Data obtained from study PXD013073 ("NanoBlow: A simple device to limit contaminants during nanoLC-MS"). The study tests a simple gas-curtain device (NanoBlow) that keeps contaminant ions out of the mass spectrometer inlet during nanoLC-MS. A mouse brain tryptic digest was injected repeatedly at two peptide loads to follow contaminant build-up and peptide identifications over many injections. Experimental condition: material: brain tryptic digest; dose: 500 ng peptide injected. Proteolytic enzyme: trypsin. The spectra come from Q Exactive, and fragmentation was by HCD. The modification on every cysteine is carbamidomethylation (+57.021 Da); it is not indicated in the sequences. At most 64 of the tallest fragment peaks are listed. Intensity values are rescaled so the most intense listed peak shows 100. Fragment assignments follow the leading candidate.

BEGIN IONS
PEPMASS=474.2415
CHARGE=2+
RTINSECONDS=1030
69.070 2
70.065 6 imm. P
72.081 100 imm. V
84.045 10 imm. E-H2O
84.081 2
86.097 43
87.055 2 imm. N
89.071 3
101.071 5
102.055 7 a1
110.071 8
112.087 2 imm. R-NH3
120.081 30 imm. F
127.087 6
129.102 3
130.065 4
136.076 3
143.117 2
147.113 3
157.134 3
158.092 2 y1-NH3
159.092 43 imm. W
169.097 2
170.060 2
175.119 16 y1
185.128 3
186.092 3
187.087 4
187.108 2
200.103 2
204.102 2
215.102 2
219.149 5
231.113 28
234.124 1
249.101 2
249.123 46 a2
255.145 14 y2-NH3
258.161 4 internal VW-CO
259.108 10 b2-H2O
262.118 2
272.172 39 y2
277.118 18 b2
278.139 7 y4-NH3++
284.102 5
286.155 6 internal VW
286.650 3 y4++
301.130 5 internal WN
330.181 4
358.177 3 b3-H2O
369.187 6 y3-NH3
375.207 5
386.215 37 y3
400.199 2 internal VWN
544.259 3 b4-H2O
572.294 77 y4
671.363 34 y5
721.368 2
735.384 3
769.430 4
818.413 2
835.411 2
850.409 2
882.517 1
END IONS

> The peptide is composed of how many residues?
A total of 7 residues.

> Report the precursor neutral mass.
Neutral mass = 2 × (m/z − 1.00728) = 946.468 Da.

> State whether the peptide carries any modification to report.
No, nothing to report.

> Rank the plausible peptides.
EFVWNPR
Confidence in the match: firm

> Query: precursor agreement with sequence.
Calculated m/z: 474.2403; error: +2.5 ppm.